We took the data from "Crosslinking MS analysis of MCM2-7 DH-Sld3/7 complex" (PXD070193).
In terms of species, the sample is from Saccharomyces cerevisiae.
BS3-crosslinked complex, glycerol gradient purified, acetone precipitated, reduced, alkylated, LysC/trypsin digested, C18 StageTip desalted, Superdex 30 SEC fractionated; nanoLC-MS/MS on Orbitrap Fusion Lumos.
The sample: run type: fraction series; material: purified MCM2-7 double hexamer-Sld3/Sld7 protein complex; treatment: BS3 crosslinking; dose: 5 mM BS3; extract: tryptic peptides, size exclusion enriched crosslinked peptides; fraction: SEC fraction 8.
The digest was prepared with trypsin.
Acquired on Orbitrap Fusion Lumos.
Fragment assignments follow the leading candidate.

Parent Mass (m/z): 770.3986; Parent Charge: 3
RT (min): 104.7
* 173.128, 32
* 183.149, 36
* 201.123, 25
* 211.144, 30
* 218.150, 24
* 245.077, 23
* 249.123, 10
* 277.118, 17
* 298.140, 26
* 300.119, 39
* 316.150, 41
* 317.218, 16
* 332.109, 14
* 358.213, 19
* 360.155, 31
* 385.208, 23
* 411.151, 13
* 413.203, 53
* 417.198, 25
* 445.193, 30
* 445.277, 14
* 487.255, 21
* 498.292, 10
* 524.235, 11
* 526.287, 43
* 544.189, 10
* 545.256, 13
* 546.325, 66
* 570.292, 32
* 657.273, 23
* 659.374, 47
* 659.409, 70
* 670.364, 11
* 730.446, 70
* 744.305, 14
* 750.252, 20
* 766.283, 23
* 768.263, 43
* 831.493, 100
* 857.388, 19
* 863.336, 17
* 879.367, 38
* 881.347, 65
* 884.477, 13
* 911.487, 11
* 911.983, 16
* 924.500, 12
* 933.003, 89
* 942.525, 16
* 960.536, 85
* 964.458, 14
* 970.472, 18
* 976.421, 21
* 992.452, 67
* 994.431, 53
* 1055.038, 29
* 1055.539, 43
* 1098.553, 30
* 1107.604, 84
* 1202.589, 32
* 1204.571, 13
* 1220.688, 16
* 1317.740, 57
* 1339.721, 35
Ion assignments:
218.15 → y2
317.22 → y3
445.28 → y4
546.33 → y5
659.41 → y6
730.45 → y7
831.49 → y8
960.54 → y9
1107.60 → y10
1220.69 → y11
1317.74 → y12
659.37 → y12++
884.48 → y16++
933.00 → y17++
1055.04 → y19++
1098.55 → y20++
201.12 → b2
316.15 → b3
445.19 → b4
766.28 → b7
879.37 → b8
992.45 → b9
1202.59 → b11
942.53 → y9-H2O
924.50 → y17-NH3++
298.14 → b3-H2O
524.24 → b5-H2O
173.13 → a2
417.20 → a4
964.46 → a9
183.15 → internal IP-CO
211.14 → internal IP
245.08 → internal DE
249.12 → internal FE-CO
277.12 → internal FE
332.11 → internal SDE
358.21 → internal PLF
487.26 → internal PLFE
1055.54 → y19++ isotope
Leading candidate: LSDEPSDIIPLFETAITQVAK, carrying a sodium ion in place of a proton (+21.982 Da) at an undetermined site
Estimated probability: 90%
Alternatives: none in contention
From protein: Minichromosome maintenance protein 5 (MCM5, P29496)